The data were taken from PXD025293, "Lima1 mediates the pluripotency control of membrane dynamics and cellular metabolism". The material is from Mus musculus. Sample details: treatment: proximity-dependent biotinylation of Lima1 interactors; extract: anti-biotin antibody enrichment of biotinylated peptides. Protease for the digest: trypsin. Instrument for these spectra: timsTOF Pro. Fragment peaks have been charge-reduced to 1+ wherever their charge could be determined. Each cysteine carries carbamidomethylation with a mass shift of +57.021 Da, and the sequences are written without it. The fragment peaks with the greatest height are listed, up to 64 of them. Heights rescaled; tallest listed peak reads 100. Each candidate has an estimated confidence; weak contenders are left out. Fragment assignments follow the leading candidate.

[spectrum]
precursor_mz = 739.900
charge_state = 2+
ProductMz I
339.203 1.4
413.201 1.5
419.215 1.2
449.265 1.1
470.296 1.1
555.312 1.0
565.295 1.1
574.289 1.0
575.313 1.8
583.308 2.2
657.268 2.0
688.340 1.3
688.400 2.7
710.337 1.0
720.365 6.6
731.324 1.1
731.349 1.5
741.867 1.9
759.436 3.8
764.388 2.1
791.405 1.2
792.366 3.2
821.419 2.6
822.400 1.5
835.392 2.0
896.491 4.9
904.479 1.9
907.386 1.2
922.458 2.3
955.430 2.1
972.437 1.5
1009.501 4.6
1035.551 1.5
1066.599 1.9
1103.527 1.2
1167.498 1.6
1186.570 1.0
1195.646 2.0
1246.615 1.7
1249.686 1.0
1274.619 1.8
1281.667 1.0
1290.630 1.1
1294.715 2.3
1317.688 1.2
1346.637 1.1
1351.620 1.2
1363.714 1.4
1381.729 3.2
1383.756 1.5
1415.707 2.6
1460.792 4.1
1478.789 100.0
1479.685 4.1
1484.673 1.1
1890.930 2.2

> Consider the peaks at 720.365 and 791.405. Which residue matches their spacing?
The gap comes to 71.040. The residue that fits is alanine (A), residue mass 71.037.

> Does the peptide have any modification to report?
The answer is no.

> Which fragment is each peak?
575.313: y5 | 688.400: y6 +I | 759.436: y7 +A | 896.491: y8 +H | 1066.599: y10 +GL | 1195.646: y11 +E | 1294.715: y12 +V | 1381.729: y13 +S | 413.201: b4 | 583.308: b6 +GL | 720.365: b7 +H | 791.405: b8 +A | 904.479: b9 +I | 1363.714: y13-H2O | 565.295: b6-H2O | 555.312: a6 | 1478.789: precursor

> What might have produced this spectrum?
PSVEGLHAIVVSDR, very high, 99%